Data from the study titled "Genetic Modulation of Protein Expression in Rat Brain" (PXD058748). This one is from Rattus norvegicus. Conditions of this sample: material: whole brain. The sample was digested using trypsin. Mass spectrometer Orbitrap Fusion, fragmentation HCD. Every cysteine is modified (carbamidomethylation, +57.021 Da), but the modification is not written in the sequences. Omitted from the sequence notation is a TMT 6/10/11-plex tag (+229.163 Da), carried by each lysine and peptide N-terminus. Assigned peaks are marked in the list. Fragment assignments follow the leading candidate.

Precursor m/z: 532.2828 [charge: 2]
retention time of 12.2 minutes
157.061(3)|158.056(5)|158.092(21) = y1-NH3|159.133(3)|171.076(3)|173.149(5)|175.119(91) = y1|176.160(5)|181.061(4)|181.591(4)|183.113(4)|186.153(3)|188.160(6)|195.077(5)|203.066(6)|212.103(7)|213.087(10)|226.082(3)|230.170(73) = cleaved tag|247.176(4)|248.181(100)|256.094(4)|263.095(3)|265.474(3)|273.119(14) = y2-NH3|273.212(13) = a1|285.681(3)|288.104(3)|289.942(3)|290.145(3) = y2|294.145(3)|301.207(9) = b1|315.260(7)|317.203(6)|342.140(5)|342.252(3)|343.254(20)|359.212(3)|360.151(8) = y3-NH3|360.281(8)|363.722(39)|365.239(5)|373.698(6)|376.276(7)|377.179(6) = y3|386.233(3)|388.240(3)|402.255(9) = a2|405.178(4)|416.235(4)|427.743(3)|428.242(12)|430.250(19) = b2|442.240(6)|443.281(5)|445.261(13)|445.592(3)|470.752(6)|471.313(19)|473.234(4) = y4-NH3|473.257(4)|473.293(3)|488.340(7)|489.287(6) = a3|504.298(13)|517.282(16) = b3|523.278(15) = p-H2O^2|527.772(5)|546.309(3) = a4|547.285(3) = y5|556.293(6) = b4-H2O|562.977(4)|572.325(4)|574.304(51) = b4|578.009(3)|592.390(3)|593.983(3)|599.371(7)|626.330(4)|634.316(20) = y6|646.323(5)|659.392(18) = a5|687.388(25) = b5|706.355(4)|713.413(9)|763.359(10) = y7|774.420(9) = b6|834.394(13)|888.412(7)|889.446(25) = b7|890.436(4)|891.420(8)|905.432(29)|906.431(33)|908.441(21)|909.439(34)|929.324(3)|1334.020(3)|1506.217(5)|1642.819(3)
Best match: AESGLSDR
Estimated confidence: 99%
Other candidates: none
PTMs: only the fixed ones | Theoretical neutral mass: 1062.5508 Da | Mass error: +0.2 ppm | Intensity explained: 43% | Protein match: Protein THEM6 (Them6, Q5XIE1) | Residues whose order the peaks leave open: none